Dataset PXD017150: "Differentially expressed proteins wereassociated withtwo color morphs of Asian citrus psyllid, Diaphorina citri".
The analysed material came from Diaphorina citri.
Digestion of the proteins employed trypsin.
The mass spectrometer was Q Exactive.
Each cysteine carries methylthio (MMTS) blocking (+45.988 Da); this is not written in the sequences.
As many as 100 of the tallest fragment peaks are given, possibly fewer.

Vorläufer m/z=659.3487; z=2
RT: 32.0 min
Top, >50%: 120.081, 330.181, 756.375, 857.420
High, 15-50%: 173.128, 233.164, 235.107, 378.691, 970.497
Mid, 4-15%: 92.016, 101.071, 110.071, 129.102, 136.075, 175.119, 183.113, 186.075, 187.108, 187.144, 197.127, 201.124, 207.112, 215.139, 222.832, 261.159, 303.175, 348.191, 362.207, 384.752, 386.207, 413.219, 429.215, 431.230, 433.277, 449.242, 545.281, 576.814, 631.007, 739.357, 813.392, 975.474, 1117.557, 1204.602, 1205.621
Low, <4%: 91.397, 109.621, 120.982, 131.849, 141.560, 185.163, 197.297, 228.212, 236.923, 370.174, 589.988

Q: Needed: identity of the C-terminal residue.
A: R, that is, arginine.

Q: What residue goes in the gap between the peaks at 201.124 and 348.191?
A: A residue mass of 147.068, that of phenylalanine (F), matches the observed gap of 147.067.

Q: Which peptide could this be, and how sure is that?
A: ISFITPNNQQR [high]

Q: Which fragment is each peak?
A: 175.12 = y1 | 303.18 = y2 | 431.23 = y3 | 545.28 = y4 | 756.38 = y6 | 378.69 = y6²⁺ | 857.42 = y7 | 429.22 = y7²⁺ | 970.50 = y8 | 1117.56 = y9 | 1204.60 = y10 | 201.12 = b2 | 348.19 = b3 | 739.36 = y6-NH3 | 370.17 = y6-NH3²⁺ | 183.11 = b2-H2O | 330.18 = b3-H2O | 173.13 = a2 | 187.14 = internal IT-CO | 197.13 = internal IT-H2O | 207.11 = internal SF-CO | 215.14 = internal IT | 233.16 = internal FI-CO | 235.11 = internal SF | 261.16 = internal FI | 362.21 = internal FIT | 449.24 = internal SFIT | 101.07 = immonium Q | 120.08 = immonium F

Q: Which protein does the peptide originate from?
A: Vitellogenin-like (LOC103523837, A0A1S4ERJ7), residues 177 to 187 (other genes whose proteins hold it: 1).

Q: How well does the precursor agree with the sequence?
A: Calculated m/z: 659.3491; error: -0.6 ppm.

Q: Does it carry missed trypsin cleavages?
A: None present.